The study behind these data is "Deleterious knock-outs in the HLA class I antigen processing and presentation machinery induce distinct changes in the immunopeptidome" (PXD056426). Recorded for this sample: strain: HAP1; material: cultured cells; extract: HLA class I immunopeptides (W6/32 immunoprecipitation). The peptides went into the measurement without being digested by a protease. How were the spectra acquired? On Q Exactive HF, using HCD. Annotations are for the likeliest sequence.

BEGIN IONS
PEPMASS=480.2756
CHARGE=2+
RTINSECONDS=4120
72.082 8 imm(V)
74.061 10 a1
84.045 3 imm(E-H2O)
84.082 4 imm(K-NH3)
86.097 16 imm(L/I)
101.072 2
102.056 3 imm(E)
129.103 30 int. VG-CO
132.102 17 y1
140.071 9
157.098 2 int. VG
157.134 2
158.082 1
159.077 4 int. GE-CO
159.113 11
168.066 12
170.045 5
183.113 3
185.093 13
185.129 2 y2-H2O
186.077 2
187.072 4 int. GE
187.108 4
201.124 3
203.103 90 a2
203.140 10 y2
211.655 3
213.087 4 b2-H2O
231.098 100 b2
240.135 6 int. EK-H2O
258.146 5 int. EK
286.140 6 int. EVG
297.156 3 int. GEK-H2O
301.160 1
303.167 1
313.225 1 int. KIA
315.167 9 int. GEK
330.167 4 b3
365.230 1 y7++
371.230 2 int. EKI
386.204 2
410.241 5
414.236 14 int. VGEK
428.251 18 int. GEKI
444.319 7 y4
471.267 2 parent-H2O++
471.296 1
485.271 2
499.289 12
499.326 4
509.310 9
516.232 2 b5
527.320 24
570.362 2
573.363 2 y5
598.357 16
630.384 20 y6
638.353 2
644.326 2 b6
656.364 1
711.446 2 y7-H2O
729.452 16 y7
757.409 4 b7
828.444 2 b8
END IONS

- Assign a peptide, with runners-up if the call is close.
  TEVGEKIAL (0.99)